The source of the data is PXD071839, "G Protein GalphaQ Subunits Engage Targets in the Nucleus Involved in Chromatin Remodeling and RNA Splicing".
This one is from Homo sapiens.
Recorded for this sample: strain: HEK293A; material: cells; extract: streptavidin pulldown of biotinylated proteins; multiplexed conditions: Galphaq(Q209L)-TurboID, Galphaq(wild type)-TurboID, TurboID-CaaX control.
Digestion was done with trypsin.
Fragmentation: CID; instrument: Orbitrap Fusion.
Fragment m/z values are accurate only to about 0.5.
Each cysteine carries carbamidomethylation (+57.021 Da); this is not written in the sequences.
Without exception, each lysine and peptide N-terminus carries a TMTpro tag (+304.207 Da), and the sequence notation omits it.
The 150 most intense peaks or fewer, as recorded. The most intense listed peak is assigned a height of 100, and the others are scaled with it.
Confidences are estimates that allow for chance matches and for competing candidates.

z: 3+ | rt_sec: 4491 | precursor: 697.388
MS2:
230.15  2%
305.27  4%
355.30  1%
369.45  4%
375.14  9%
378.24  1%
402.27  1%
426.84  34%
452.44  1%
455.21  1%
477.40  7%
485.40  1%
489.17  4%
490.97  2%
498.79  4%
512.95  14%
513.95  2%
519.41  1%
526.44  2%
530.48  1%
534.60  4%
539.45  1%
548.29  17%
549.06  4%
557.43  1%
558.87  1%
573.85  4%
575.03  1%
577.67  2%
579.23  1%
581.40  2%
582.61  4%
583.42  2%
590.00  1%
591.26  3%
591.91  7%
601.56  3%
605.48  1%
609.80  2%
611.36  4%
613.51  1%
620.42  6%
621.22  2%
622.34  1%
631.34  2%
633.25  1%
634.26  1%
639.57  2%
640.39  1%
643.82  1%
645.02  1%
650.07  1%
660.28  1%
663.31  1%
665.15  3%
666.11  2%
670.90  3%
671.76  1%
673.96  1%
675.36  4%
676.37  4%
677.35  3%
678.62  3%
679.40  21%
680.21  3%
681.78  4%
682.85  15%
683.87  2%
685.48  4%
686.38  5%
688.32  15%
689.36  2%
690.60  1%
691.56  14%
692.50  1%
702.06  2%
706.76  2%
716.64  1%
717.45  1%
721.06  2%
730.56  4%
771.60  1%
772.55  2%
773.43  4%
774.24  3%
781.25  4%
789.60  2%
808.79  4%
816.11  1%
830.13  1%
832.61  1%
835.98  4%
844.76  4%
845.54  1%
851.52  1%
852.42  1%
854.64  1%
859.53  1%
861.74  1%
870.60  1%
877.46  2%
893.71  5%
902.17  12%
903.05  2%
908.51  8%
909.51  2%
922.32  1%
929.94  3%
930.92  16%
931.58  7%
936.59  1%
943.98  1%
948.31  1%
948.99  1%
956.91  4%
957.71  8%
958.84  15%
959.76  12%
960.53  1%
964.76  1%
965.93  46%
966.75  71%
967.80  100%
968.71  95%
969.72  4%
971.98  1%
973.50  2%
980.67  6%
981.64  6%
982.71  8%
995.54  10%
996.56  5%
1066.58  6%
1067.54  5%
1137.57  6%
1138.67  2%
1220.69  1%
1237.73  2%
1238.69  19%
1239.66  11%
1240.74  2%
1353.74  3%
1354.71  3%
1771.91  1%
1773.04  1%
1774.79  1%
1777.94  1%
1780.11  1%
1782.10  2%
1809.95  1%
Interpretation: KDTAASGYGTQNIR
Conf.: very high
Chemical formula: C77[13C]14H150N22[15N]4O29
Calculated mass: 2089.1413 Da
Explained intensity: 21%
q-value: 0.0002
Organism: Homo sapiens
Stretches of unproven order: G7-Y8, T10-N12
Ions assigned: 369.45 = b1(2+), 477.40 = b3(2+), 512.95 = b4(2+), 548.29 = b5(2+), 591.91 = b6(2+), 688.32 = y6, 689.36 = y6 13C, 691.56 = p-H2O(3+), 702.06 = b8(2+), 730.56 = b9(2+), 835.98 = b11-H2O(2+), 902.17 = b12(2+), 908.51 = y8, 909.51 = y8 13C, 958.84 = b13(2+), 995.54 = y9, 996.56 = y9 13C, 1066.58 = y10, 1067.54 = y10 13C, 1137.57 = y11, 1138.67 = y11 13C, 1238.69 = y12, 1353.74 = y13, 1354.71 = y13 13C